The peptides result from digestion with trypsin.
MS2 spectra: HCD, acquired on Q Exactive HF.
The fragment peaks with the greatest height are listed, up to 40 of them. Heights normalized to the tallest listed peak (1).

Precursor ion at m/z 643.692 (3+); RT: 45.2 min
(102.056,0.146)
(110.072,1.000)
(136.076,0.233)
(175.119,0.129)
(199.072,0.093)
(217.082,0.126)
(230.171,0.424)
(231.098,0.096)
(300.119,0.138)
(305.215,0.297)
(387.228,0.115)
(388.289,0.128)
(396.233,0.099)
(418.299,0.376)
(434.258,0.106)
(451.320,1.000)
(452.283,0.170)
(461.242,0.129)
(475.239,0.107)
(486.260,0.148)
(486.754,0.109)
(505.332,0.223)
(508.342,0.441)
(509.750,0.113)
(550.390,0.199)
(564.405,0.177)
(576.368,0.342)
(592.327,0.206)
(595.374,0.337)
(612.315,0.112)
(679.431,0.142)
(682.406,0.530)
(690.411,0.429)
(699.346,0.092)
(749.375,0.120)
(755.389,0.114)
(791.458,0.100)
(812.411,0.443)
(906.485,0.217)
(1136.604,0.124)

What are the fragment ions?
y1: 451.320
y2: 564.405
y3: 679.431
b1: 434.258
b3: 592.327
b4: 755.389
b5: 812.411
b6^2: 475.239
b7-H2O^2: 509.750
imm(E): 102.056
imm(H): 110.072
imm(Y): 136.076
whole tag: 305.215

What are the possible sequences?
[TMTpro]-EASYGHSTLDIK[TMTpro]
Probability correct: 0.99
Further peaks fit a co-eluting peptide: [TMTpro]-ISANTDTEISSGK[TMTpro]/3 at m/z 644.36, with b2 505.332, y2 508.342, b3 576.368, y3 595.374, y4 682.406, b4 690.411, b5 791.458, b6 906.485